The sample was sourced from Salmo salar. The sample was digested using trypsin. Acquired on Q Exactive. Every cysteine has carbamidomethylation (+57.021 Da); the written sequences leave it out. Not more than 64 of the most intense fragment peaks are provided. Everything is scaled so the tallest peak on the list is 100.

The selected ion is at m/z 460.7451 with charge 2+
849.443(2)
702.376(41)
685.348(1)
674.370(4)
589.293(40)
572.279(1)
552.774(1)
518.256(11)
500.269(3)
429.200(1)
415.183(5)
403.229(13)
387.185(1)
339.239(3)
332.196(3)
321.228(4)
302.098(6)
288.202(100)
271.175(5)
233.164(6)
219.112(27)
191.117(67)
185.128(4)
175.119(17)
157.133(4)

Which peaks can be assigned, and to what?
175.12 y1 +R
288.20 y2 +I
589.29 y5 +ADD
702.38 y6 +L
849.44 y7 +F
219.11 b2 +AF
332.20 b3 +L
403.23 b4 +A
518.26 b5 +D
271.18 y2-NH3
685.35 y6-NH3
191.12 a2
157.13 internal-LA-CO
185.13 internal-LA
302.10 internal-ADD
415.18 internal-LADD

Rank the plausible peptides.
AFLADDIR [very high]

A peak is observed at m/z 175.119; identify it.
That's y1 at m/z 175.119, in other words the last residue (R), charge 1+.

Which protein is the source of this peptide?
Leucine-rich alpha-2-glycoprotein isoform X1 (LOC106571173, A0A1S3M888), residues 352 to 359.

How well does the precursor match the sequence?
The mass error is -0.7 ppm, as the calculated m/z is 460.7454.

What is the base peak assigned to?
For m/z 288.202, the assignment is y2: the last 2 residues (IR), charge 1+.